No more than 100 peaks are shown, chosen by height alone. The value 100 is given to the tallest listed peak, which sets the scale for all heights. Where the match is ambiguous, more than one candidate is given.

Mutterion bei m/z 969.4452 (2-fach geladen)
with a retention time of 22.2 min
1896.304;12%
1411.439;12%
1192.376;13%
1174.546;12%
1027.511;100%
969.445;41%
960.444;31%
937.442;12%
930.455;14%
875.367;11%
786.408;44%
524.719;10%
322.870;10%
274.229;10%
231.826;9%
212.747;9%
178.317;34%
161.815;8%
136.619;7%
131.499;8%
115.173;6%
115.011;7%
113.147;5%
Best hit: QTSTSSTAM(ox)PGSPASPTTGR
Match confidence: possible
Competing matches: -
Observed mass: 1936.876 Da
Ion assignments: 786.408 y8, 930.455 y10, 937.442 precursor-CH4SO++, 960.444 precursor-H2O++, 969.445 precursor++, 1027.511 y11, 1174.546 y12

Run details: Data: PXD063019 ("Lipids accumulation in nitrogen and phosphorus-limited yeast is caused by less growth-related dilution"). The study's record names Yarrowia lipolytica and Rhodotorula toruloides. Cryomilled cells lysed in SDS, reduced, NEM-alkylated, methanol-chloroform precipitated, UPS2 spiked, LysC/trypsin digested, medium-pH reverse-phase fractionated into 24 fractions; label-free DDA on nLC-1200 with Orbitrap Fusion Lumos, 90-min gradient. Proteolysis was carried out with trypsin. The method of fragmentation was HCD.